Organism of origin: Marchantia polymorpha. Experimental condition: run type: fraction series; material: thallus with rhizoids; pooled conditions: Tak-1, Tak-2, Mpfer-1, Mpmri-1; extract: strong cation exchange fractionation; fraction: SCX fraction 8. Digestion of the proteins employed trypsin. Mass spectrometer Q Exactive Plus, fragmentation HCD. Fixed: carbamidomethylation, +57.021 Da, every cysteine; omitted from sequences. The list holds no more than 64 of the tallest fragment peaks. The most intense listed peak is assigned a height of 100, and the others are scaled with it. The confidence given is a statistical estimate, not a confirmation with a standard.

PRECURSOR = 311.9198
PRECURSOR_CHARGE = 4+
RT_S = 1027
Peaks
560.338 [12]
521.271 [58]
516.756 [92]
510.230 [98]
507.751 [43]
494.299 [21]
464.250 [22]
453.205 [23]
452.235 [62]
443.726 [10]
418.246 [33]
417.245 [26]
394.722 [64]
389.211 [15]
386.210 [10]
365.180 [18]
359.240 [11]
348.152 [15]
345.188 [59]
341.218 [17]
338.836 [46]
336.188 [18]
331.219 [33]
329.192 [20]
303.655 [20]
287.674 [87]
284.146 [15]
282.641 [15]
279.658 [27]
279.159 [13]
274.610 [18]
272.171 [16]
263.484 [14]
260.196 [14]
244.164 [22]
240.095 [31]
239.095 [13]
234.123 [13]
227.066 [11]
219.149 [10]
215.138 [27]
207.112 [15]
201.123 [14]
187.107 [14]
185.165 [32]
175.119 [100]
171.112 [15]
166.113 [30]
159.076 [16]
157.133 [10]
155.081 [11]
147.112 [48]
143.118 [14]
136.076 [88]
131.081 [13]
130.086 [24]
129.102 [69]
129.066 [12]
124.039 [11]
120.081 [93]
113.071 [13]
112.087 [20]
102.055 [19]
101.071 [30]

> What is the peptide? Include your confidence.
* VIEDVDKDRR (almost certain, 99%)

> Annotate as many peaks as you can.
mz,ion
175.119,y1
516.756,y8++
287.674,y4++
394.722,y6++
452.235,y7++
345.188,y5++
507.751,y8-H2O++
331.219,y2
185.165,a2
166.113,y2++
112.087,imm(R-NH3)
102.055,imm(E)
263.484,y6+++
279.159,y4-NH3++
386.210,y6-NH3++
443.726,y7-NH3++

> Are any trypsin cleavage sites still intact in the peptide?
Yes, 2: after K7 and R9.

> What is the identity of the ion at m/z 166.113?
The peak at m/z 166.113 is assigned to y2++, which represents the last 2 residues (RR), charge 2+.